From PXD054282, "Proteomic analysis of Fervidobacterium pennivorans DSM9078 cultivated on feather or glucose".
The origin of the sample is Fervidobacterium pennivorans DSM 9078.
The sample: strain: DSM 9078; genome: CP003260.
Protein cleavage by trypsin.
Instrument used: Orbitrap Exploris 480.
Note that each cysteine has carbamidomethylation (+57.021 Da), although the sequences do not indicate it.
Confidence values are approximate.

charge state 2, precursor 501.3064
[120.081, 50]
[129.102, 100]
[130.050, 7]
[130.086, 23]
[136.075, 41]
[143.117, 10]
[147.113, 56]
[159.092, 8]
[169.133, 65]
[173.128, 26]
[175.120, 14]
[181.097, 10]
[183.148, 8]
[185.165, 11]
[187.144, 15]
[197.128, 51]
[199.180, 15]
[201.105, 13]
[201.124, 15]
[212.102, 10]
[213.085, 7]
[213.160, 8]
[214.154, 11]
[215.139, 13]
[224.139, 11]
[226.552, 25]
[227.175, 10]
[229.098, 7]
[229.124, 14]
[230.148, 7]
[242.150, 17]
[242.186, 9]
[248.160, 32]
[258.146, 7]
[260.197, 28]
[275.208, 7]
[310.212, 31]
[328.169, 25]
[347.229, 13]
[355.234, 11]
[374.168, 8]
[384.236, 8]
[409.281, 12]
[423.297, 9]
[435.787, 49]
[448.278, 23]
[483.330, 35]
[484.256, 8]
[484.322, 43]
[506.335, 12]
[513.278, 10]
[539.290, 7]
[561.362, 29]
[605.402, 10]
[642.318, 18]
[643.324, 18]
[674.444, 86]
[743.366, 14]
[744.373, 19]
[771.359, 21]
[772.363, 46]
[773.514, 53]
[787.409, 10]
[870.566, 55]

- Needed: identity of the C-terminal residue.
  Residue: lysine (K).

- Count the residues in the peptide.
  9 amino acid residues.

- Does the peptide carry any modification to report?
  Negative.

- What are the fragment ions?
  147.113 = y1 +K; 248.160 = y2 +T; 347.229 = y3 +V; 448.278 = y4 +T; 561.362 = y5 +L; 674.444 = y6 +L; 773.514 = y7 +V; 870.566 = y8 +P; 435.787 = y8(2+); 229.098 = b2 +MP; 328.169 = b3 +V; 129.102 = y1-18; 130.086 = y1-17; 230.148 = y2-18; 201.105 = a2; 310.212 = int(PVL); 423.297 = int(PVLL)

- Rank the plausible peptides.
  MPVLLTVTK, 99%

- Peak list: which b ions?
  b2 and b3.

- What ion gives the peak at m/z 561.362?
  m/z 561.362 represents y5, namely the last 5 residues (LTVTK), charge 1+.

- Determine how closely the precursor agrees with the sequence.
  The theoretical m/z is 501.3068, which gives an error of -0.8 ppm.